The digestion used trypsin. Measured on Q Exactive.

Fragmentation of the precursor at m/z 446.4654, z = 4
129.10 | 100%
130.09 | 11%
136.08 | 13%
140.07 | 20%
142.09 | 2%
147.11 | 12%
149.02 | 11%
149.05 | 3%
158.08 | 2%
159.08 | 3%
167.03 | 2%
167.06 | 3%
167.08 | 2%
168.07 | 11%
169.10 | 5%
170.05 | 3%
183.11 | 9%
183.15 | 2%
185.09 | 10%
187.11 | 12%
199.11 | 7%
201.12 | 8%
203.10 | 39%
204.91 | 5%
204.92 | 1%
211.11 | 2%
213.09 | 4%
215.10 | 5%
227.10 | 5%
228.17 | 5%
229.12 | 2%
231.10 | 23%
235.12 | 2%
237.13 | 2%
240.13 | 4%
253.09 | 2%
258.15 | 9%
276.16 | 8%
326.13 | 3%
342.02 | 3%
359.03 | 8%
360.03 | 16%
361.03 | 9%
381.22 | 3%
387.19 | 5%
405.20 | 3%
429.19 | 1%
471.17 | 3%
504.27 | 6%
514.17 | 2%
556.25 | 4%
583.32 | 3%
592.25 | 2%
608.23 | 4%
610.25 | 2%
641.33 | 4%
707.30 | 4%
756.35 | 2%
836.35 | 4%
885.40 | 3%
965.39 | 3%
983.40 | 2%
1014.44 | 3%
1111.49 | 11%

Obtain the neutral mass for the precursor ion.
Multiplying (m/z − 1.00728) by 4 gives a neutral mass of 1781.832 Da.

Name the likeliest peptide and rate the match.
#1 TEVDVKPEEN(+0.98)HVEEK (0.99)

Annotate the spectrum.
129.10	y1-H2O
203.10	y3²⁺
231.10	b2
147.11	y1
130.09	y1-NH3
1111.49	y9
258.15	y2-H2O
276.16	y2
504.27	y4
387.19	y3-H2O
556.25	y9²⁺
707.30	PEEN(+0.98)HV internal
641.33	y5
608.23	PEEN(+0.98)H internal
213.09	b2-H2O
405.20	y3
471.17	PEEN(+0.98) internal
885.40	y7
1014.44	y8
756.35	y6

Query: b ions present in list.
b2.

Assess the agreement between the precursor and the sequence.
The theoretical m/z is 446.4653, which gives an error of +0.3 ppm.

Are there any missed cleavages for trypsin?
No.

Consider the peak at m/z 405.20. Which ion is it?
The peak at m/z 405.20 belongs to y3, i.e. the last 3 residues (EEK), charge 1+.